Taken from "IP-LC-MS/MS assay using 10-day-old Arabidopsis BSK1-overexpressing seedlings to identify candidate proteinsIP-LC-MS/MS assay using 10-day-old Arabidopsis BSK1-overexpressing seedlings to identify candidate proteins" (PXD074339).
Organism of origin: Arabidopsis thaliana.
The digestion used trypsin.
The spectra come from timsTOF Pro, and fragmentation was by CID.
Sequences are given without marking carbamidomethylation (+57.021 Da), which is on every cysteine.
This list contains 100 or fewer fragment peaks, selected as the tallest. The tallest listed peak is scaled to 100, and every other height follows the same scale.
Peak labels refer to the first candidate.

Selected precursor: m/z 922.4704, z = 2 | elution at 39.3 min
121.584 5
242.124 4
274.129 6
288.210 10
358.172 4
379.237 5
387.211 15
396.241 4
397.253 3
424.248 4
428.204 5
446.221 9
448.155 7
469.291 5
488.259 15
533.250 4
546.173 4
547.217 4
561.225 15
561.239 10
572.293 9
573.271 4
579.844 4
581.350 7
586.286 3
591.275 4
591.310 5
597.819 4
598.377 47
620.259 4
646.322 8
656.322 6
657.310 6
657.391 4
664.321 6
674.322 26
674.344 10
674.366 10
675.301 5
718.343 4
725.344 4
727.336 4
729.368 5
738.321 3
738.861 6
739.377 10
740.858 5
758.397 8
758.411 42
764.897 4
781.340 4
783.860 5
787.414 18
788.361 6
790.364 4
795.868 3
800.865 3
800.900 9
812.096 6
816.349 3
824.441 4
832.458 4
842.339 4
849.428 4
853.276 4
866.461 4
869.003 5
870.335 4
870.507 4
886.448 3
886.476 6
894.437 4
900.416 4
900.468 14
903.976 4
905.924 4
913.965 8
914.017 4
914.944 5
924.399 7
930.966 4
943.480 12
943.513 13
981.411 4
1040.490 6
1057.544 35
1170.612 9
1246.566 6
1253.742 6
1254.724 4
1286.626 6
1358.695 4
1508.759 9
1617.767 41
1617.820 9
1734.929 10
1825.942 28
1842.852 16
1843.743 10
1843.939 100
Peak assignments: 288.210 -> y2; 387.211 -> b3; 448.155 -> CTAD internal; 488.259 -> b4; 581.350 -> y5-17; 598.377 -> y5; 656.322 -> b6-18; 674.322 -> b6; 729.368 -> y13^2; 758.397 -> y6; 787.414 -> b7; 800.865 -> y14-17^2; 886.448 -> y7; 913.965 -> precursor-17^2; 943.480 -> y8; 1040.490 -> y9-17; 1057.544 -> y9; 1170.612 -> y10; 1246.566 -> b11; 1617.767 -> y14; 1843.939 -> precursor
Rank 1: ILCTADINGQCPNVLR
Confidence: 0.90
Mods: only the fixed ones
Theoretical neutral mass: 1842.9080 Da
Error: +9.9 ppm
Measured neutral mass: 1842.926 Da
Order taken from the database: A5-D6, P12-V14, L15-R16